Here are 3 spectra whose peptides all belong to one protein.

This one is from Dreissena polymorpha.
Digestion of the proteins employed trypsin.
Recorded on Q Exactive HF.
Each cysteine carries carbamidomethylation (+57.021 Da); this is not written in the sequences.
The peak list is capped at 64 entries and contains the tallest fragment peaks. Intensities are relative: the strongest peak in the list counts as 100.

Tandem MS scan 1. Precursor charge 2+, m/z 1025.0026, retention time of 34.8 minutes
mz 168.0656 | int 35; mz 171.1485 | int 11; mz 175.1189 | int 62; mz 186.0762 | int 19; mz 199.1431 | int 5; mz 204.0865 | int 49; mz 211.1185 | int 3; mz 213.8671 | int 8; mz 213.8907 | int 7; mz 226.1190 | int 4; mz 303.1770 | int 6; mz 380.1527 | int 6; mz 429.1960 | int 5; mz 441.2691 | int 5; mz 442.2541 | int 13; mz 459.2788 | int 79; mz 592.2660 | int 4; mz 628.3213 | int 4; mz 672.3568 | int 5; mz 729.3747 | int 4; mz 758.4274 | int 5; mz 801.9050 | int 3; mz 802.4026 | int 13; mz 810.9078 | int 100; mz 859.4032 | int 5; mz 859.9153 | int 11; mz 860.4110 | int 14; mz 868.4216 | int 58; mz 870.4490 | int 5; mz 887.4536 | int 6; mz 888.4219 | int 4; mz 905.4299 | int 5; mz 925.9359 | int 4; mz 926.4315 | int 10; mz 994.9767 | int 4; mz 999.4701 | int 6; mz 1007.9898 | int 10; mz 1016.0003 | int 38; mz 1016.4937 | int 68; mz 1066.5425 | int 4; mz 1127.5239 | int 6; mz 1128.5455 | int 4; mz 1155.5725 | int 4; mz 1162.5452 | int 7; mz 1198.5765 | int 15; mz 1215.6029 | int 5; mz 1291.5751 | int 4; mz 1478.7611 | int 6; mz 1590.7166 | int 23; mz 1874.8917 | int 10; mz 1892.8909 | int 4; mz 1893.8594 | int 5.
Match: VVDDYNKAQEEIADQRR - almost certain, 99%
Assignments: [(175.12, "y(1) +R"), (459.28, "y(3) +QR"), (758.43, "y(6) +IAD"), (887.45, "y(7) +E"), (1016.49, "y(8) +E"), (1215.60, "y(10) +AQ"), (672.36, "y(11)++ +K"), (729.37, "y(12)++ +N"), (810.91, "y(13)++ +Y"), (868.42, "y(14)++ +D"), (925.94, "y(15)++ +D"), (199.14, "b(2) +VV"), (429.20, "b(4) +DD"), (592.27, "b(5) +Y"), (905.43, "b(8) +NKA"), (1162.55, "b(10) +QE"), (1291.58, "b(11) +E"), (1590.72, "b(14) +IAD"), (1874.89, "b(16) +QR"), (441.27, "y(3)-H2O"), (442.25, "y(3)-NH3"), (628.32, "y(5)-NH3"), (870.45, "y(7)-NH3"), (999.47, "y(8)-NH3"), (1127.52, "y(9)-NH3"), (1198.58, "y(10)-NH3"), (801.91, "y(13)-H2O++"), (802.40, "y(13)-NH3++"), (859.40, "y(14)-H2O++"), (859.92, "y(14)-NH3++"), (888.42, "b(8)-NH3"), (171.15, "a(2)"), (1016.00, "prec-H2O++"), (860.41, "y(14)-NH3++ isotope")]

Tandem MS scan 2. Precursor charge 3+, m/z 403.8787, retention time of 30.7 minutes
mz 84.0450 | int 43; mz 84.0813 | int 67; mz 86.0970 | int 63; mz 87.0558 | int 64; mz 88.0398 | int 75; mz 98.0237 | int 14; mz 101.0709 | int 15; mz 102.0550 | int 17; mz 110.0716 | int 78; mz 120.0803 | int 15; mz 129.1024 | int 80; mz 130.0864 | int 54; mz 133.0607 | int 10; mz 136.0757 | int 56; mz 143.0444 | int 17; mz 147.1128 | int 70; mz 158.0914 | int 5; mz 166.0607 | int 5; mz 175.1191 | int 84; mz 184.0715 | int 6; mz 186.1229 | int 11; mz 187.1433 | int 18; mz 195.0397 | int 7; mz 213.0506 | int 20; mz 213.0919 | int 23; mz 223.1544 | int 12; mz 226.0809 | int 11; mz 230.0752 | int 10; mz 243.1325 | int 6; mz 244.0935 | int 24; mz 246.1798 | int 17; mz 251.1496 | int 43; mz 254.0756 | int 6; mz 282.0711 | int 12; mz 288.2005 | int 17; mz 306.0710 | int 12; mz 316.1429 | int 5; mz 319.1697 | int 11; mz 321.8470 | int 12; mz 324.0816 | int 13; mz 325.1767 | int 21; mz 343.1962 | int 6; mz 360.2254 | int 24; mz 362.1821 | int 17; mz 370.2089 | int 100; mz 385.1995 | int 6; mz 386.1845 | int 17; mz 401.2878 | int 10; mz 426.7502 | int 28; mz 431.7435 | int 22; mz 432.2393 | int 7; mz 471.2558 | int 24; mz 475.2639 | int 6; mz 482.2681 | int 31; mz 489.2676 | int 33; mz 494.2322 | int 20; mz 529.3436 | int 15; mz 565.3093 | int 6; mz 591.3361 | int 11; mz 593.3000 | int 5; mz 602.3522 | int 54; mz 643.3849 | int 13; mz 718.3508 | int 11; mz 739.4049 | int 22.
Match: NDQLHLENVK - almost certain, 99%
Assignments: [(147.11, "y(1) +K"), (246.18, "y(2) +V"), (360.23, "y(3) +N"), (489.27, "y(4) +E"), (602.35, "y(5) +L"), (739.40, "y(6) +H"), (370.21, "y(6)++"), (426.75, "y(7)++ +L"), (230.08, "b(2) +ND"), (129.10, "y(1)-H2O"), (130.09, "y(1)-NH3"), (343.20, "y(3)-NH3"), (471.26, "y(4)-H2O"), (482.27, "y(8)-NH3++"), (213.05, "b(2)-NH3"), (87.06, "a(1)"), (223.15, "internal LH-CO"), (243.13, "internal LE"), (244.09, "internal DQ"), (251.15, "internal LH"), (494.23, "internal DQLH"), (84.05, "immonium E-H2O"), (84.08, "immonium K-NH3"), (86.10, "immonium L/I"), (88.04, "immonium D"), (101.07, "immonium Q"), (102.06, "immonium E"), (110.07, "immonium H")]

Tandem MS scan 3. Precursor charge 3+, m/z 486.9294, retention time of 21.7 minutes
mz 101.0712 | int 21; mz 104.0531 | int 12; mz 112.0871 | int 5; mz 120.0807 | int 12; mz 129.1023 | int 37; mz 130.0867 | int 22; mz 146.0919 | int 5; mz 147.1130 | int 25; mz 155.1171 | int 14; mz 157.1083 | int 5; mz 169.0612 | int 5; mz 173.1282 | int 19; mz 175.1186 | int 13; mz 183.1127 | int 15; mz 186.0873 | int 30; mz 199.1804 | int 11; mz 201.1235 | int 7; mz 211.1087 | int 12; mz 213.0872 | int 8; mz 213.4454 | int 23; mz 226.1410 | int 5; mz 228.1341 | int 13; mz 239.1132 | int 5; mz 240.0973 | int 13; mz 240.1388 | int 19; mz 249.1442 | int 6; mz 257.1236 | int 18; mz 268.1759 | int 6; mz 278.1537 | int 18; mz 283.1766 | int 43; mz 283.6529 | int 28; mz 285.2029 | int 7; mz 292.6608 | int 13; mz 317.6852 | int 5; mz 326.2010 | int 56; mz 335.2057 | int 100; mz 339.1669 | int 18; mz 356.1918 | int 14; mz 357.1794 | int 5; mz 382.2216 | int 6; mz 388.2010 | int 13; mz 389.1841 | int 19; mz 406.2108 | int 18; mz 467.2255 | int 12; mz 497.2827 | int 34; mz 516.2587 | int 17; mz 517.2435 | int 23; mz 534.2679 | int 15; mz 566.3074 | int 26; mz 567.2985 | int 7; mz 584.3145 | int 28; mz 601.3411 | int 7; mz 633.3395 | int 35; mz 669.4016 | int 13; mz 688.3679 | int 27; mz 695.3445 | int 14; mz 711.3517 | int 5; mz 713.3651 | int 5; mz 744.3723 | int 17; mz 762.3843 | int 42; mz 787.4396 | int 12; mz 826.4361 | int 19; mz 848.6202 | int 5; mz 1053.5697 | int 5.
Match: RKPDSIEVQQMK - almost certain, 99%
Assignments: [(147.11, "y(1) +K"), (278.15, "y(2) +M"), (406.21, "y(3) +Q"), (534.27, "y(4) +Q"), (633.34, "y(5) +V"), (762.38, "y(6) +E"), (285.20, "b(2) +RK"), (497.28, "b(4) +PD"), (249.14, "b(4)++"), (584.31, "b(5) +S"), (292.66, "b(5)++"), (826.44, "b(7) +IE"), (1053.57, "b(9) +VQ"), (129.10, "y(1)-H2O"), (130.09, "y(1)-NH3"), (388.20, "y(3)-H2O"), (389.18, "y(3)-NH3"), (516.26, "y(4)-H2O"), (517.24, "y(4)-NH3"), (744.37, "y(6)-H2O"), (268.18, "b(2)-NH3"), (240.14, "b(4)-H2O++"), (566.31, "b(5)-H2O"), (283.65, "b(5)-H2O++"), (339.17, "internal EVQ-H2O"), (356.19, "internal VQQ"), (357.18, "internal EVQ"), (101.07, "immonium Q"), (104.05, "immonium M"), (112.09, "immonium R-NH3")]

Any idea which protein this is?
FERM domain-containing protein (DPMN_055454, A0A9D4CQT9).

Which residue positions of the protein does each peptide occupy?
RKPDSIEVQQMK (295-306), VVDDYNKAQEEIADQRR (371-387), NDQLHLENVK (530-539).

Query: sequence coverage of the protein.
The peptides include 39 of the 566 residues of the protein (7%).